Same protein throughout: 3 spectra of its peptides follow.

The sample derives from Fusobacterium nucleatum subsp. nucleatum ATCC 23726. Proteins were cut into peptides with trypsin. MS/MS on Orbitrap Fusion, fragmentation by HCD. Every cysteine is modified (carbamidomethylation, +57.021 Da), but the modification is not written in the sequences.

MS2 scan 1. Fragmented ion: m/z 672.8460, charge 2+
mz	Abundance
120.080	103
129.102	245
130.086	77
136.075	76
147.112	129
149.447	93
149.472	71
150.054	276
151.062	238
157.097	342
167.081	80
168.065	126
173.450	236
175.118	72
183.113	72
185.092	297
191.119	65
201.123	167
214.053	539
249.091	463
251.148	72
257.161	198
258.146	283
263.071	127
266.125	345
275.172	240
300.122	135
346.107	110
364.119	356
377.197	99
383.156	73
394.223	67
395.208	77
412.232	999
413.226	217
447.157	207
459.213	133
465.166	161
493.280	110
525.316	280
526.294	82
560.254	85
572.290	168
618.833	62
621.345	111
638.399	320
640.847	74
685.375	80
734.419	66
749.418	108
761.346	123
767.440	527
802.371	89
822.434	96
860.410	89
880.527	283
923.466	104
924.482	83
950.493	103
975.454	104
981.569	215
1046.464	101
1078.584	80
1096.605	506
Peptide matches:
* TM(ox)DTIELIHQK (99%)
Interpreted peaks: 129.102: y1-H2O | 130.086: y1-NH3 | 147.112: y1 | 185.092: b2-CH4SO | 249.091: b2 | 251.148: internal IH | 257.161: y2-H2O | 258.146: y2-NH3 | 263.071: internal M(ox)D | 266.125: internal HQ | 275.172: y2 | 346.107: b3-H2O | 364.119: b3 | 394.223: y3-H2O | 395.208: y3-NH3 | 412.232: y3 | 447.157: b4-H2O | 465.166: b4 | 493.280: internal ELIH | 525.316: y4 | 638.399: y5 | 640.847: precursor-CH4SO++ | 767.440: y6 | 802.371: b7-H2O | 880.527: y7 | 981.569: y8 | 1078.584: y9-H2O | 1096.605: y9

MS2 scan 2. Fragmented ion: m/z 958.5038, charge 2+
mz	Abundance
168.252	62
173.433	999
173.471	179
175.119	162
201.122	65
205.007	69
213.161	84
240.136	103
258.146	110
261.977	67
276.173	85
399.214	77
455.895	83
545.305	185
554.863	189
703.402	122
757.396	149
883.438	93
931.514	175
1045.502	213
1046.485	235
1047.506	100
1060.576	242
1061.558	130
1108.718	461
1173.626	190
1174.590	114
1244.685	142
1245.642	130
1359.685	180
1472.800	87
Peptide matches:
* ISENLDALELDSDVVKR (99%)
Interpreted peaks: 175.119: y1 | 201.122: b2 | 703.402: y6 | 931.514: y8 | 1060.576: y9 | 1173.626: y10 | 1244.685: y11 | 1359.685: y12 | 1472.800: y13

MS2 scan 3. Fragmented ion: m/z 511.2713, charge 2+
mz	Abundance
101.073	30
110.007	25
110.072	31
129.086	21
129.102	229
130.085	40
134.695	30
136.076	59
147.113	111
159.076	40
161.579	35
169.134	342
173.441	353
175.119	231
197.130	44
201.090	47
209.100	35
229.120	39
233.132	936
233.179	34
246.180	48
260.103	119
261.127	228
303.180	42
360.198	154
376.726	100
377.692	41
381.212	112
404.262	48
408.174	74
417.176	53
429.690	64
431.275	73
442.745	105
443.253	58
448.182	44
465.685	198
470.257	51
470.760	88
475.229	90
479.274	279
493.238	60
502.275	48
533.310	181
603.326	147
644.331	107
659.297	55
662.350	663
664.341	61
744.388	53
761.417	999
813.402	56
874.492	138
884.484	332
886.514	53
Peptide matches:
* M(ox)IVEETKR (99%)
Interpreted peaks: 175.119: y1 | 197.130: b2-CH4SO | 229.120: internal VE | 233.132: a2 | 261.127: b2 | 360.198: b3 | 381.212: y6++ | 404.262: y3 | 479.274: precursor-CH4SO++ | 502.275: precursor-H2O++ | 533.310: y4 | 644.331: y5-H2O | 662.350: y5 | 744.388: y6-NH3 | 761.417: y6 | 874.492: y7

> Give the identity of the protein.
arsenite-transporting ATPase (HMPREF0397_1651, D5REL6).

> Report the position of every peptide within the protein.
ISENLDALELDSDVVKR (59-75), TMDTIELIHQK (184-194), MIVEETKR (219-226).

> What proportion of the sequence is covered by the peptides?
A total of 36 of 396 residues (9%).